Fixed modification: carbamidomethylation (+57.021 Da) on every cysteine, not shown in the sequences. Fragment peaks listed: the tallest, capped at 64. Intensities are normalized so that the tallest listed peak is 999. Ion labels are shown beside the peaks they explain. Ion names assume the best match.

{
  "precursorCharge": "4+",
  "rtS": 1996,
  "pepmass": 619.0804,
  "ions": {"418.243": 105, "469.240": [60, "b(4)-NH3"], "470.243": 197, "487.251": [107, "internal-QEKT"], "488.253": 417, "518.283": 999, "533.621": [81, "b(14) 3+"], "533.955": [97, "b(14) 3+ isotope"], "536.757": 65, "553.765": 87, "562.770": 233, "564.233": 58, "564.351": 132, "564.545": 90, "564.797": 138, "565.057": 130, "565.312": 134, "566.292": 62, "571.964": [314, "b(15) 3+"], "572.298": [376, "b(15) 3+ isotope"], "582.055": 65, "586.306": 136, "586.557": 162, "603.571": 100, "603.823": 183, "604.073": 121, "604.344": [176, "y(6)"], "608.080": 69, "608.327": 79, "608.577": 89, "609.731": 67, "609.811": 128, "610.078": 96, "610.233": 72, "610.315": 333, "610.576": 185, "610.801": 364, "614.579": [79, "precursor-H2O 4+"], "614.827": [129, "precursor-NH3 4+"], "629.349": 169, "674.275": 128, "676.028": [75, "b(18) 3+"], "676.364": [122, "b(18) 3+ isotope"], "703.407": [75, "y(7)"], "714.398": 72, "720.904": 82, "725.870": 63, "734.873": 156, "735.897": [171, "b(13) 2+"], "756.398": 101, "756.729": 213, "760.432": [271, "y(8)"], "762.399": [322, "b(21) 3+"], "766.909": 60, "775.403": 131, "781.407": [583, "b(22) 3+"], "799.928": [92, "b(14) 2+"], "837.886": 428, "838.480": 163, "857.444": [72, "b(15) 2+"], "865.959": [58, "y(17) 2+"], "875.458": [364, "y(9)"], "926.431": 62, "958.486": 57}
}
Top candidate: TDRIKEAQEKTGLQDGVRTGTGL [probable, 90%]
Modifications: none; Chemical formula: C102H177N33O38; Monoisotopic mass: 2472.2932 Da; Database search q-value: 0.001; Stretches of unproven order: T1-E6, A7-L13, T19-T21

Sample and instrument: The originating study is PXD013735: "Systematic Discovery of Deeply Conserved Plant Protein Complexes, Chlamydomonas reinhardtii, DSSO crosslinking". The sample is from Chlamydomonas reinhardtii. Protease for the digest: chymotrypsin. The instrument in this experiment was Orbitrap Fusion Lumos; ions were fragmented by CID.